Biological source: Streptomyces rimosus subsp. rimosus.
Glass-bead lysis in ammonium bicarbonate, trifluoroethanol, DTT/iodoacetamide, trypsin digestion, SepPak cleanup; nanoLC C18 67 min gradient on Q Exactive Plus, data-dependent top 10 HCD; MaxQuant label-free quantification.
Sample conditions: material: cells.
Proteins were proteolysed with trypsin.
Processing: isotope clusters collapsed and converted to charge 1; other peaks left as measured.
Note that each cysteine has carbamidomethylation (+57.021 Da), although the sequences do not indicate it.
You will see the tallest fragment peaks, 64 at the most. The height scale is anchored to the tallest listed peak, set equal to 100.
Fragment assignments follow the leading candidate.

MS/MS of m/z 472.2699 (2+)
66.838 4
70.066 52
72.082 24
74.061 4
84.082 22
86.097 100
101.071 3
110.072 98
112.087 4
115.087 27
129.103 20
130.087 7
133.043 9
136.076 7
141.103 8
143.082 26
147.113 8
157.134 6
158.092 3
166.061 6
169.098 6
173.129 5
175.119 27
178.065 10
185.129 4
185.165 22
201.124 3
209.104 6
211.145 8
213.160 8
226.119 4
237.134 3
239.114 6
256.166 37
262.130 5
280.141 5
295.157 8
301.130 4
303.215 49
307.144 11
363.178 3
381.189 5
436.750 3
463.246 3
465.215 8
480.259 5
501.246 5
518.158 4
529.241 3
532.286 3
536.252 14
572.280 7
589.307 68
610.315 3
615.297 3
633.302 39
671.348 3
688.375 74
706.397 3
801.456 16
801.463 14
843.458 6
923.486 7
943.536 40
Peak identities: imm. V = 72.082, imm. K-NH3 = 84.082, imm. L/I = 86.097, imm. R-NH3 = 112.087, a2 = 115.087, b2 = 143.082, int(AL-CO) = 157.134, y1-NH3 = 158.092, y1 = 175.119, int(AL) = 185.129, int(LV-CO) = 185.165, int(LV) = 213.160, b3 = 256.166, y5 2+ = 295.157, y2 = 303.215, y8 2+ = 436.750, y4 = 532.286, y5-NH3 = 572.280, y5 = 589.307, y6-NH3 = 671.348, y6 = 688.375, y7 = 801.456, p = 943.536
Best match: AALVGNDKR (confidence 99%)
Formula: C39H70N14O13
Calculated monoisotopic mass: 942.5247 Da
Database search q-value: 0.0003
Protein: Xylulose kinase (xylB3, A0ABY3Z861)
Residues: 87-95
Protein's organism: Streptomyces rimosus
Observed mass: 942.525 Da